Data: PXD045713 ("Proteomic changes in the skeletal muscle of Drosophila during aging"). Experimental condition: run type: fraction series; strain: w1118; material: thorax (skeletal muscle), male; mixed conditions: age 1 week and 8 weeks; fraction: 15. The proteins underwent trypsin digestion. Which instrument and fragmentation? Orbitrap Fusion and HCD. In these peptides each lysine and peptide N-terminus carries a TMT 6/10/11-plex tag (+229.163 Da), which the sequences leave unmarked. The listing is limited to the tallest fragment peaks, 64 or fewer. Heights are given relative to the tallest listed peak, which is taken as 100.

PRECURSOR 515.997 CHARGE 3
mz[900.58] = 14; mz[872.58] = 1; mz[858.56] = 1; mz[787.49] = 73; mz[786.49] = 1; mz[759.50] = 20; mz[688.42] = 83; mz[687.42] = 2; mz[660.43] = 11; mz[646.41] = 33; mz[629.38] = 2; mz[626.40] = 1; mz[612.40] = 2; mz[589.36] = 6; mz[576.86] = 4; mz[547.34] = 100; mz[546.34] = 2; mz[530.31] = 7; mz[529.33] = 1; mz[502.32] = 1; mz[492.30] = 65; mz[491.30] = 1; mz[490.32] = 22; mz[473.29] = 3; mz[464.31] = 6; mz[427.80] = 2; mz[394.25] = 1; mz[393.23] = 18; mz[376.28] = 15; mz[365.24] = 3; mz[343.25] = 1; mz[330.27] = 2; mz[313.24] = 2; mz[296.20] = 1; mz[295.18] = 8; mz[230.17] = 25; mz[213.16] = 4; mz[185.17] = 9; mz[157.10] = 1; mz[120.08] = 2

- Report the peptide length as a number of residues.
  A total of 10 residues.

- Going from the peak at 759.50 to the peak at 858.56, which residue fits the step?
  The spacing of 99.06 matches valine (V), whose residue mass is 99.07.

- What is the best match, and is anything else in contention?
  YVPVVLVGNK (0.99)

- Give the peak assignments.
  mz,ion
547.34,y(3)
688.42,b(4)
787.49,b(5)
492.30,b(2)
646.41,y(4)
230.17,intact tag
490.32,y(2)
759.50,y(5)
393.23,b(1)
376.28,y(1)
900.58,b(6)
660.43,a(4)
185.17,int VL-CO
530.31,y(3)-NH3
464.31,a(2)
589.36,b(3)
213.16,int VL
473.29,y(2)-NH3
365.24,a(1)
629.38,y(4)-NH3
858.56,y(6)
529.33,y(3)-H2O
157.10,int VG
872.58,a(6)
296.20,int VPV